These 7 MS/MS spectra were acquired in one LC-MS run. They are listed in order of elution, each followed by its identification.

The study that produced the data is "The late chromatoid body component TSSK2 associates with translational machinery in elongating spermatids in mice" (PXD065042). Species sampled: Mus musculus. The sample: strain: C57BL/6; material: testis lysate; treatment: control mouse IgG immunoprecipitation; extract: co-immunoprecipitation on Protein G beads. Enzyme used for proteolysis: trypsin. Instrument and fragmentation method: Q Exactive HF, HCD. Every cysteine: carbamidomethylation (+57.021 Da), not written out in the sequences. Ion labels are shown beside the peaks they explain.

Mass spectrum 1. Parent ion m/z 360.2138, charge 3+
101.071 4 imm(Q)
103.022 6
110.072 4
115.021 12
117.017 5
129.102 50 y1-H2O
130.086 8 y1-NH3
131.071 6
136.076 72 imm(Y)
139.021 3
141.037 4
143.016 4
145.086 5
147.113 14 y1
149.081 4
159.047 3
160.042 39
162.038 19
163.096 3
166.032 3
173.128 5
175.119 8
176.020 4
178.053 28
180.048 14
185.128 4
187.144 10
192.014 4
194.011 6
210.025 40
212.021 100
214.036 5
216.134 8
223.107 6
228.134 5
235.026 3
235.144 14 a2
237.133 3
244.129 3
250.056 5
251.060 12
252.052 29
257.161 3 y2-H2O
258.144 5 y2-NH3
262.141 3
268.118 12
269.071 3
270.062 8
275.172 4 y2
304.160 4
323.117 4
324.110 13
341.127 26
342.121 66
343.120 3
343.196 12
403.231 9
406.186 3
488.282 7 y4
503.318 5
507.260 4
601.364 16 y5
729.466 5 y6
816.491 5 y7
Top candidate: VYSKLNVQK (prob. 0.95)
Modified residues: none | Theoretical neutral mass: 1077.6182 Da | Precursor mass error: +1.2 ppm | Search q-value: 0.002 | Specificity: one end was not made by the enzyme

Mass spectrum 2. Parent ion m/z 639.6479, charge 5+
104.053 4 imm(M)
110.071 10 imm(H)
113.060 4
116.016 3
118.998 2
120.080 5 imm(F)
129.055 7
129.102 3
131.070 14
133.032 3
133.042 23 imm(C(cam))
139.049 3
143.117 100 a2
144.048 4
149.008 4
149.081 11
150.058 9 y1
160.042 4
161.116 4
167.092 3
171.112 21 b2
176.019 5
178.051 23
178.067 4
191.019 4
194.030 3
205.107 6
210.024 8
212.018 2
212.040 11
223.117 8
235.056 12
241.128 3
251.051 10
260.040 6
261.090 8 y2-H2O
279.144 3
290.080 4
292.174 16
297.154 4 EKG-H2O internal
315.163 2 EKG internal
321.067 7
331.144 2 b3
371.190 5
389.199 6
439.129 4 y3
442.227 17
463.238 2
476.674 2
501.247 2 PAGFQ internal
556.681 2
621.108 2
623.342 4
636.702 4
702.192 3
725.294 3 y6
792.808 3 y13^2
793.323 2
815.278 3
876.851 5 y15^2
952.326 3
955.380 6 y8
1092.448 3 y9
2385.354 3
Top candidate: AVCCEDHIHCCPAGFQCHTEKGTCEM (prob. 0.90)
Modified residues: only the fixed ones | Theoretical neutral mass: 3193.2061 Da | Precursor mass error: -0.9 ppm | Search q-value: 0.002 | Specificity: one end was not made by the enzyme

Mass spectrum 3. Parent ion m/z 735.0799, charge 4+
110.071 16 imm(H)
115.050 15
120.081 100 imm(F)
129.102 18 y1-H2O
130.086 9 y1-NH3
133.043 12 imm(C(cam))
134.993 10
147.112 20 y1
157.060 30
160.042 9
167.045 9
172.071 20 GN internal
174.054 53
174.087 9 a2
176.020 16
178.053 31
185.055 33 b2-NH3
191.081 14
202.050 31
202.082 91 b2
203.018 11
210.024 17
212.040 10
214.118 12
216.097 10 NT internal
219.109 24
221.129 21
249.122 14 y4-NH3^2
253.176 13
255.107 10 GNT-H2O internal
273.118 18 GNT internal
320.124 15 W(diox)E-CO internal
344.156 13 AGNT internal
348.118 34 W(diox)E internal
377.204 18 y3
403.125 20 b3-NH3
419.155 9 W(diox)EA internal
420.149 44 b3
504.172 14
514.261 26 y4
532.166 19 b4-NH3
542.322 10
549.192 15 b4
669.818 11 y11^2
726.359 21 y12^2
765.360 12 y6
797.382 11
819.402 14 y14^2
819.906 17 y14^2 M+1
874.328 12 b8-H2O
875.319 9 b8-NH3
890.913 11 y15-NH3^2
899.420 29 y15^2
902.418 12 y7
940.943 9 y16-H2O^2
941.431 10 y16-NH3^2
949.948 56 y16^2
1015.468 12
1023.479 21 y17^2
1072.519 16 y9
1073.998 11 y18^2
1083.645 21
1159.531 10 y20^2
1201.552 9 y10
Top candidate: SNW(diox)EAGNTFTCSVLHEGLHNHHTEK (prob. 0.90)
Modified residues: dioxidation on W3 | Theoretical neutral mass: 2936.2896 Da | Precursor mass error: +0.3 ppm | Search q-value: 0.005

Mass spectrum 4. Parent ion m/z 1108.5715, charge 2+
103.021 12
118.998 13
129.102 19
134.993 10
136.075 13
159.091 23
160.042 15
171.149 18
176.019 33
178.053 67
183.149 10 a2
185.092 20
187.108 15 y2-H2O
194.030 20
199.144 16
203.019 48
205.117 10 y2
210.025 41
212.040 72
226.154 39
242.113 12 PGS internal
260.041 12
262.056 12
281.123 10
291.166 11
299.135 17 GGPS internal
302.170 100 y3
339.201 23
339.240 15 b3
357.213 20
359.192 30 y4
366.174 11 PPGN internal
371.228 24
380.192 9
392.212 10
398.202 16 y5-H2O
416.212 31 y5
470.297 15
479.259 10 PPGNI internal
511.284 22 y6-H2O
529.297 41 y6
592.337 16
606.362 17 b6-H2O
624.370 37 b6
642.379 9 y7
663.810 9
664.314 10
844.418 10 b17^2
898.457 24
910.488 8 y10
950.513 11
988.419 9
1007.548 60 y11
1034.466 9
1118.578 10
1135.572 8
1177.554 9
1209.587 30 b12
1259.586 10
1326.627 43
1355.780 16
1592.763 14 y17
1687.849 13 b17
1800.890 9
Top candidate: IPKPSTPPGSSCPPGNILGGPSV (prob. 0.90)
Modified residues: only the fixed ones | Theoretical neutral mass: 2215.1307 Da | Precursor mass error: -1.0 ppm | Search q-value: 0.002 | Specificity: one end was not made by the enzyme

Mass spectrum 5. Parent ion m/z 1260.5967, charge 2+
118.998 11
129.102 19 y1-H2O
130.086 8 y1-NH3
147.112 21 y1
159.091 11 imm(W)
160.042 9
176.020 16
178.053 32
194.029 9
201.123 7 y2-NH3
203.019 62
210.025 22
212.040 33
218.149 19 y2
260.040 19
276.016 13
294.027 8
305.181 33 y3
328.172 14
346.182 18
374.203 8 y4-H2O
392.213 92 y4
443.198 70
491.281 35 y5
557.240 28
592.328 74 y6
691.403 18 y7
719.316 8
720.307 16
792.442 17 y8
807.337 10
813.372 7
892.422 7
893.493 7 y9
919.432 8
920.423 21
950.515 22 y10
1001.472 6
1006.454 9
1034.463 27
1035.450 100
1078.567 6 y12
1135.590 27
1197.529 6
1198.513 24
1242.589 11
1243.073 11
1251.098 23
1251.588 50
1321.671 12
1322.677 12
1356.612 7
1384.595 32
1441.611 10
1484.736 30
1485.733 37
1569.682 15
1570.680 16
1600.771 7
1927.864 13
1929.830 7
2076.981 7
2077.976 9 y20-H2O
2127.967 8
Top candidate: NYGSSYGYFDVWGAGTTVTVSSAK selected as M+3 (prob. 0.90)
Modified residues: none | Theoretical neutral mass: 2516.1496 Da | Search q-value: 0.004

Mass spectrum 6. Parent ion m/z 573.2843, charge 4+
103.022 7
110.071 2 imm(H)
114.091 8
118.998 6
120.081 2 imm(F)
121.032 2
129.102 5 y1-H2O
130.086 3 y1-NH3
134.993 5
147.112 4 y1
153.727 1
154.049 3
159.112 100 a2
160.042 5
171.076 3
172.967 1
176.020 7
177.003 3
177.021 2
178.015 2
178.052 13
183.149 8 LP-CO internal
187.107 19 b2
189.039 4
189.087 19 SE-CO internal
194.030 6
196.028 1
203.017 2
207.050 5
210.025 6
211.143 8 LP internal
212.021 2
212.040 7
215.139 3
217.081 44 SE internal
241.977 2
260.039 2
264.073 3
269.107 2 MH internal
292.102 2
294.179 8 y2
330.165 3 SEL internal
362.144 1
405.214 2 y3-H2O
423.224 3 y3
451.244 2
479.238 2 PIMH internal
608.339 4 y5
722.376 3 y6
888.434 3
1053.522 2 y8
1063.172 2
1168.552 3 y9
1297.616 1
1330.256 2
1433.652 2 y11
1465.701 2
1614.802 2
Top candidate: SVSELPIMHQDW(diox)LNGKEFK (prob. 0.85); alternatively something else (prob. 0.15)
Modified residues: dioxidation on W12 | Theoretical neutral mass: 2289.1100 Da | Precursor mass error: -0.8 ppm | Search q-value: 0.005

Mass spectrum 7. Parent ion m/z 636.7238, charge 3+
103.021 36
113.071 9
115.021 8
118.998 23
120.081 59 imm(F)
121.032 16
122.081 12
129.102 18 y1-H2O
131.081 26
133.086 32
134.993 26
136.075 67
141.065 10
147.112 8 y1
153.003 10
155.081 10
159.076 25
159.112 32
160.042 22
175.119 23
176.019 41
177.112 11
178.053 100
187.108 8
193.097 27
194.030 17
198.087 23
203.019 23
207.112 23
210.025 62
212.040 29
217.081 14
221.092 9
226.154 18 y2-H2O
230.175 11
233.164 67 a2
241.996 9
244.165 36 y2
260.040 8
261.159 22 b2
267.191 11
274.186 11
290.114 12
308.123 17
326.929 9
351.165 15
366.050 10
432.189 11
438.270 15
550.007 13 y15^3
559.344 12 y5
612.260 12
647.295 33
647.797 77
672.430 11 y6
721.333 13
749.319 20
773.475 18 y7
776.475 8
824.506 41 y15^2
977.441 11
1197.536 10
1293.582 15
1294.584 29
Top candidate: IFPPKPKDVLTITLTPK (prob. 0.90)
Modified residues: none | Theoretical neutral mass: 1907.1496 Da | Precursor mass error: -0.0 ppm | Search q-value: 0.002 | Specificity: one end was not made by the enzyme